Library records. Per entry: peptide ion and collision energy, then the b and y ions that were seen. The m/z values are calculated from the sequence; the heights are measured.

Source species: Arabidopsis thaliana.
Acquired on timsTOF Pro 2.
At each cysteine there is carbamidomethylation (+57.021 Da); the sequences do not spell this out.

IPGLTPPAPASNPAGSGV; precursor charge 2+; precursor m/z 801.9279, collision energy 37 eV
[381.25] 100 (b4)
[482.30] 55 (b5)
[487.25] 73 (y6)
[747.44] 61 (b8)
[856.42] 18 (y10)
[915.53] 50 (b10)
[1002.56] 85 (b11)
[1116.60] 68 (b12)
[1121.56] 17 (y13)
[1284.69] 42 (b14)
[1341.72] 70 (b15)

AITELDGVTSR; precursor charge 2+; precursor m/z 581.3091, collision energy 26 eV
[262.15] 14 (y2)
[363.20] 62 (y3)
[415.22] 59 (b4)
[462.27] 78 (y4)
[519.29] 46 (y5)
[528.30] 33 (b5)
[634.32] 100 (y6)
[747.40] 40 (y7)
[876.44] 56 (y8)
[977.49] 68 (y9)

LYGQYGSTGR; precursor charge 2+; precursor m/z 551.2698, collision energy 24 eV
[277.15] 47 (b2)
[420.22] 37 (y4)
[477.24] 19 (y5)
[625.30] 3 (b5)
[640.30] 47 (y6)
[768.36] 41 (y7)
[769.35] 27 (b7)
[825.38] 100 (y8)
[988.45] 37 (y9)

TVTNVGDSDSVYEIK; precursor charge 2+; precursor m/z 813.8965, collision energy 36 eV
[260.20] 49 (y2)
[416.21] 85 (b4)
[515.28] 89 (b5)
[552.30] 63 (y4)
[651.37] 64 (y5)
[738.40] 14 (y6)
[774.36] 53 (b8)
[853.43] 100 (y7)
[940.46] 35 (y8)
[1055.49] 34 (y9)
[1112.51] 30 (y10)
[1325.62] 36 (y12)
[1426.67] 42 (y13)
[1480.68] 27 (b14)

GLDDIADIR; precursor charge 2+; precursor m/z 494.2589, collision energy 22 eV
[288.20] 70 (y2)
[403.23] 51 (y3)
[474.27] 100 (y4)
[514.25] 40 (b5)
[702.38] 77 (y6)
[813.40] 81 (b8)
[817.41] 50 (y7)

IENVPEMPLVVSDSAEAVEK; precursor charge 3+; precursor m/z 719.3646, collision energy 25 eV
[456.25] 95 (b4)
[468.22] 100 (y9^2+)
[517.75] 88 (y10^2+)
[672.36] 89 (y13^2+)
[682.34] 15 (b6)
[733.37] 42 (y7)
[813.38] 49 (b7)
[848.40] 37 (y8)
[850.92] 72 (y16^2+)
[935.43] 49 (y9)
[1023.52] 54 (b9)
[1034.50] 36 (y10)
[1122.59] 50 (b10)

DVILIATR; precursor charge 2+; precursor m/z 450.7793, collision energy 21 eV
[215.10] 86 (b2)
[328.19] 86 (b3)
[347.20] 50 (y3)
[441.27] 24 (b4)
[460.29] 100 (y4)
[573.37] 53 (y5)
[686.46] 70 (y6)

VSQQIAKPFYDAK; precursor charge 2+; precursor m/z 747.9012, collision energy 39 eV
[556.31] 51 (b5)
[627.35] 81 (b6)
[740.36] 97 (y6)
[755.44] 56 (b7)
[868.46] 100 (y7)
[939.49] 85 (y8)
[1052.58] 45 (y9)

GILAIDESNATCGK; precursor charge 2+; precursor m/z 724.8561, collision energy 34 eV
[284.20] 100 (b3)
[355.23] 75 (b4)
[364.16] 56 (y3)
[465.21] 36 (y4)
[468.32] 59 (b5)
[536.25] 90 (y5)
[650.29] 36 (y6)
[737.32] 57 (y7)
[866.37] 23 (y8)
[981.39] 60 (y9)
[1094.48] 12 (y10)
[1165.52] 33 (y11)
[1278.60] 33 (y12)

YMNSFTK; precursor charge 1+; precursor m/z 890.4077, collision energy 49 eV
[395.23] 75 (y3)
[409.15] 57 (b3)
[482.26] 100 (y4)
[496.19] 26 (b4)
[596.30] 52 (y5)
[727.34] 37 (y6)
[744.30] 76 (b6)

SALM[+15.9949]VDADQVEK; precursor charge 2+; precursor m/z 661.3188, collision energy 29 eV
[272.16] 100 (b3)
[419.20] 40 (b4)
[503.28] 35 (y4)
[518.26] 25 (b5)
[618.31] 86 (y5)
[633.29] 41 (b6)
[689.35] 18 (y6)
[704.33] 35 (b7)
[804.37] 83 (y7)
[819.36] 10 (b8)
[903.44] 47 (y8)
[947.41] 19 (b9)
[1046.48] 36 (b10)
[1050.48] 23 (y9)
[1163.56] 36 (y10)